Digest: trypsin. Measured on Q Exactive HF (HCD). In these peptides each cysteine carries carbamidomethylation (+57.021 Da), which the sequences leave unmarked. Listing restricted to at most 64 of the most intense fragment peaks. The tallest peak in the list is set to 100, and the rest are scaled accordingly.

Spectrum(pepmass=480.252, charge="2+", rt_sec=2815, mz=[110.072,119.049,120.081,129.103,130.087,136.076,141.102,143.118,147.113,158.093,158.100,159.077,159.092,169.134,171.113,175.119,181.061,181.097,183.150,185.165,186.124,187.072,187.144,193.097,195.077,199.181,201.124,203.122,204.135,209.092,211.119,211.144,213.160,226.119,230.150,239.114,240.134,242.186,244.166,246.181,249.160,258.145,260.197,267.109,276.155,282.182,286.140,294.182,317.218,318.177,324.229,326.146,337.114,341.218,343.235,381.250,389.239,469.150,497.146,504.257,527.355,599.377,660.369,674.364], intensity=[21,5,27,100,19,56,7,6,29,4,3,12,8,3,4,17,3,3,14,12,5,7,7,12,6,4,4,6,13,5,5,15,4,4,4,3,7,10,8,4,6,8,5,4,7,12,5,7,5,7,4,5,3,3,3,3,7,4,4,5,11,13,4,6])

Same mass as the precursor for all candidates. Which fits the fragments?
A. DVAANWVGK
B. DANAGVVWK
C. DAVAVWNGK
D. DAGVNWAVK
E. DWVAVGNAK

Candidate C, DAVAVWNGK.

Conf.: very strong, 99%
Ion assignments:
- 129.103: y(1)-H2O
- 130.087: y(1)-NH3
- 147.113: y(1)
- 159.077: a(2)
- 159.092: Imm-W
- 186.124: y(2)-H2O
- 187.072: b(2)
- 204.135: y(2)
- 258.145: a(3)
- 286.140: b(3)
- 318.177: y(3)
- 504.257: y(4)
- 674.364: y(6)